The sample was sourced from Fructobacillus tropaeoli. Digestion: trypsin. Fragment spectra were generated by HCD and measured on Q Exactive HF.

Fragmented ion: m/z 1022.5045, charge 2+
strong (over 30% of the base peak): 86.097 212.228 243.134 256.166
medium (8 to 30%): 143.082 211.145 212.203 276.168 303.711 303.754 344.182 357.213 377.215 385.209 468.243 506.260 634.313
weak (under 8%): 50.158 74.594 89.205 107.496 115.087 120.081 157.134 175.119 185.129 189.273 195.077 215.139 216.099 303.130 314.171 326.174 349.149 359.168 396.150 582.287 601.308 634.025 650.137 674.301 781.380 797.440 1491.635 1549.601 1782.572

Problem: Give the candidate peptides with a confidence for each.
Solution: AALETNSFLSAASFQETTR (confident)

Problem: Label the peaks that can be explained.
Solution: 86.097 = imm(L/I), 115.087 = a2, 120.081 = imm(F), 143.082 = b2, 157.134 = internal AL-CO, 175.119 = y1, 185.129 = internal AL, 215.139 = internal LE-CO, 216.099 = internal TN, 243.134 = internal LE, 256.166 = b3, 276.168 = y2, 303.130 = internal TNS, 314.171 = internal ALE, 326.174 = internal LET-H2O, 344.182 = internal LET, 349.149 = internal NSF, 357.213 = a4, 377.215 = y3, 385.209 = b4, 468.243 = b5-H2O, 506.260 = y4, 582.287 = b6-H2O, 634.313 = y5, 781.380 = y6

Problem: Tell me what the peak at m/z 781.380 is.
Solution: What appears at m/z 781.380 is y6, namely the last 6 residues (FQETTR), charge 1+.

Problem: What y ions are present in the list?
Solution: y1, y2, y3, y4, y5 and y6.

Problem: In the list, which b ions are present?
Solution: b2, b3 and b4.

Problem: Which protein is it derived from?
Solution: DNA-directed RNA polymerase subunit beta' (rpoC, A0A3F3H2A3), residues 1129 to 1147.